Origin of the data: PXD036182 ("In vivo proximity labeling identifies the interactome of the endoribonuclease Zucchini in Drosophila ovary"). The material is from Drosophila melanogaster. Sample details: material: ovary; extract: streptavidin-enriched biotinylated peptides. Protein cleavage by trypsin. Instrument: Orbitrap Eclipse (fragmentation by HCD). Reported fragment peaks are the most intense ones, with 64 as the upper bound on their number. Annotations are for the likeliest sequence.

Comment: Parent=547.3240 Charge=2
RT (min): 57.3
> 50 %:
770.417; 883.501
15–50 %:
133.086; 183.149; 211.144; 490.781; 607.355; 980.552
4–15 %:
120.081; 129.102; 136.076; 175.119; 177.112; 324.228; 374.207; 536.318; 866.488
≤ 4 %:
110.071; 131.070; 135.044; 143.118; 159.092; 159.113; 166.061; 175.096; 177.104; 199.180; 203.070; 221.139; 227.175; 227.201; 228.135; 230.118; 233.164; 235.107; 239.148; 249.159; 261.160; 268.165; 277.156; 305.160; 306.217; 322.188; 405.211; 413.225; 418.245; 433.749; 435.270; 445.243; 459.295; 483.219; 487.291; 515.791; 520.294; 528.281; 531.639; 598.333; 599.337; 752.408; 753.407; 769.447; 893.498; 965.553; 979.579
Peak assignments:
  175.119 y1 +R
  322.188 y2 +F
  435.270 y3 +L
  536.318 y4 +T
  607.355 y5 +A
  770.417 y6 +Y
  883.501 y7 +L
  980.552 y8 +P
  490.781 y8++
  211.144 b2 +LP
  324.228 b3 +L
  487.291 b4 +Y
  305.160 y2-NH3
  418.245 y3-NH3
  752.408 y6-H2O
  306.217 b3-H2O
  183.149 a2
  459.295 a4
  233.164 int LF-CO
  235.107 int YA
  249.159 int LY-CO
  261.160 int LF
  277.156 int LY
  374.207 int PLY
  445.243 int PLYA
  120.081 imm F
  136.076 imm Y
Candidates:
1) LPLYATLFR, almost certain, 99%
Mods: none; Elemental formula: C54H84N12O12; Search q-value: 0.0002; Organism: Drosophila melanogaster